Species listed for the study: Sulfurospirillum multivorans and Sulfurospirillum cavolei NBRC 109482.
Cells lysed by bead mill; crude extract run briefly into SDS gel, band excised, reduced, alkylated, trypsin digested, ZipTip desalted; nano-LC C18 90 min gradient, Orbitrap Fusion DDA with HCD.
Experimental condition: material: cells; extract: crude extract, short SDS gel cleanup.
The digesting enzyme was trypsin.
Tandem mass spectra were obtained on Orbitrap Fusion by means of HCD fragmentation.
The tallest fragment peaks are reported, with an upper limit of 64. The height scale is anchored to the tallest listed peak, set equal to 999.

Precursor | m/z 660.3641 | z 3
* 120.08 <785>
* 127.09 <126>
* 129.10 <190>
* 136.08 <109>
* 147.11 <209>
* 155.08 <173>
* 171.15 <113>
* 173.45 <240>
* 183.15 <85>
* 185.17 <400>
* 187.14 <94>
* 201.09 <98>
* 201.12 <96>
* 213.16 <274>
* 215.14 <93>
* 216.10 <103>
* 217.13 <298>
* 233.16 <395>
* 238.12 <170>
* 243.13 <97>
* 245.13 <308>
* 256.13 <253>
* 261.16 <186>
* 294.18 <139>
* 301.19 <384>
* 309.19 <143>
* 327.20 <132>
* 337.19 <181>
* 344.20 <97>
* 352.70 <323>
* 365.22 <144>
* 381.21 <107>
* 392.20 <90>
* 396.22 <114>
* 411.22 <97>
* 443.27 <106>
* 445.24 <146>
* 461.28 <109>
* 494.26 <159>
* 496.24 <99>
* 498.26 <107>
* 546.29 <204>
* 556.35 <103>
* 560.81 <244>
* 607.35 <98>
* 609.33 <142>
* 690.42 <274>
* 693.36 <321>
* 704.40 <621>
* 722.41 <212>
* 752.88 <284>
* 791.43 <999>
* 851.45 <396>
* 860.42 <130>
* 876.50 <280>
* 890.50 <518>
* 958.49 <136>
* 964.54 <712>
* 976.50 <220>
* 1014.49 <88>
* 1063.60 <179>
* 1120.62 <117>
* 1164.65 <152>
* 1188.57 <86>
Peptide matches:
1. IVFTIETDGLVSPIEAFK: 99%
PTMs: none
Theoretical neutral mass: 1978.0663 Da
Cleavages seen: 11 of 17
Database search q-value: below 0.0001
Residues whose order the peaks leave open: I1-V2, F3-T4, I5-G9
Fragment ions: 120.08 (F immonium) | 129.10 (y1-H2O) | 147.11 (y1) | 185.17 (a2) | 213.16 (b2) | 294.18 (y2) | 352.70 (y6^2) | 365.22 (y3) | 396.22 (y7^2) | 411.22 (internal PIEA) | 443.27 (b4-H2O) | 461.28 (b4) | 494.26 (y4) | 556.35 (b5-H2O) | 607.35 (y5) | 704.40 (y6) | 791.43 (y7) | 890.50 (y8) | 958.49 (b9-H2O) | 976.50 (b9)